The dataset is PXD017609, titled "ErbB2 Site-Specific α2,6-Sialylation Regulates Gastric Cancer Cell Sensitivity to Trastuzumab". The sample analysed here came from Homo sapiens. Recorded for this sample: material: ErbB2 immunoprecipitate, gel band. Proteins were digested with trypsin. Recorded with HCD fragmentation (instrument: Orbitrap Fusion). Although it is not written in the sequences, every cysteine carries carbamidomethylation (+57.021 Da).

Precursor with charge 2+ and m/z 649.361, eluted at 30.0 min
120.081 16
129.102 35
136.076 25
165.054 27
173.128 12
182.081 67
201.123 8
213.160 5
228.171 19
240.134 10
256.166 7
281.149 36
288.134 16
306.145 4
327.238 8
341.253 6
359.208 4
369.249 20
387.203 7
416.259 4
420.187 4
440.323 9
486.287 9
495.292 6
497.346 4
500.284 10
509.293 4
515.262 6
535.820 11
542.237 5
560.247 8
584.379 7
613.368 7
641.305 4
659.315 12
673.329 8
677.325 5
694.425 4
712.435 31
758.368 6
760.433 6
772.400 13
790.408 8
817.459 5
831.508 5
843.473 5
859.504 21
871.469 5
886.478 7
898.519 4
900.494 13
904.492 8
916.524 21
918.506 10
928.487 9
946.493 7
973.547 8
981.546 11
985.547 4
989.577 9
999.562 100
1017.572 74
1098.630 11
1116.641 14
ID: VKVLGSGAFGTVY
Conf.: 99%
Mods: none
Elemental formula: C61H96N14O17
Intensity explained: 63%
Backbone bonds with an ion: 10 of 12
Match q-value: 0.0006
Specificity: one end was not made by the enzyme
Annotated peaks:
ion	m/z
Imm-F	120.081
Imm-Y	136.076
int. TV-CO	173.128
y1	182.081
int. TV	201.123
int. VL	213.160
b2	228.171
y2	281.149
int. FGT-H2O	288.134
int. FGT	306.145
b3	327.238
int. KVL	341.253
b4	440.323
b5	497.346
b11-H2O 2+	500.284
b11 2+	509.293
b6	584.379
b8-H2O	694.425
b8	712.435
a9	831.508
b9	859.504
b10-H2O	898.519
b10	916.524
a11	989.577
b11-H2O	999.562
b11	1017.572
b12-H2O	1098.630
b12	1116.641